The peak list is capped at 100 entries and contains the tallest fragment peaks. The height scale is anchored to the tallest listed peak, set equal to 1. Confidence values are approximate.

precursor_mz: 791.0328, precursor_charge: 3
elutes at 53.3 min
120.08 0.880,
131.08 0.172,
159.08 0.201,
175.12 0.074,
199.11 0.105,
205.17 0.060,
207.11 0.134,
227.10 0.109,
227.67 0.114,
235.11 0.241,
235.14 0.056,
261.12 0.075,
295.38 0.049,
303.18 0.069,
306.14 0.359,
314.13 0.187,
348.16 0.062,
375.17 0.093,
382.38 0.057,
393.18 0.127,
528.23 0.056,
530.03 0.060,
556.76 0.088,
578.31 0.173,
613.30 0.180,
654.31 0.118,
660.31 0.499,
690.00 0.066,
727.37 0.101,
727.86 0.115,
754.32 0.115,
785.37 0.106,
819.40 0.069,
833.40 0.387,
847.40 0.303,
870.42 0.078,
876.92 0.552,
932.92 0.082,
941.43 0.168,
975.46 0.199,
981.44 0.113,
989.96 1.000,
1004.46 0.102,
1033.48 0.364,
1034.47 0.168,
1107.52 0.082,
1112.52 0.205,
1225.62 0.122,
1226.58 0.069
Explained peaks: 120.08: Imm-F | 131.08: a2 | 159.08: b2 | 175.12: y1 | 199.11: internal-PE-CO | 207.11: internal-FS-CO | 227.10: internal-PE | 235.11: internal-FS | 303.18: y3 | 306.14: b3 | 314.13: internal-SPE | 375.17: b4-H2O | 393.18: b4 | 556.76: y10^2 | 578.31: y5 | 613.30: y11^2 | 727.37: y13^2 | 727.86: y13^2 M+1 | 785.37: p-NH3^3 | 833.40: y15^2 | 847.40: y8 | 876.92: y16^2 | 932.92: y17-NH3^2 | 941.43: y17^2 | 975.46: y9 | 981.44: y18-NH3^2 | 989.96: y18^2 | 1033.48: y19^2 | 1112.52: y10 | 1225.62: y11
Peptide call: SAFSPESPDLDLHQGPDFQGAR
Confidence: firm, 99%
Modified residues: none
Intensity explained: 78%
Backbone bonds with an ion: 14 of 21
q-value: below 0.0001
Organism: Homo sapiens
Neutral mass: 2370.077 Da
Residues whose order the peaks leave open: S1-A2, P8-D9, L10-D11, G15-D17, F18-Q19, G20-A21

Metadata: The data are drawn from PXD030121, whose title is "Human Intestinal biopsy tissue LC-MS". Sample from Homo sapiens. Experimental condition: material: colon biopsy tissue; clinical group: severe ulcerative colitis; treatment: none (no infliximab history). Proteolysis was carried out with trypsin. Spectra from Orbitrap Exploris 480, fragmentation method HCD.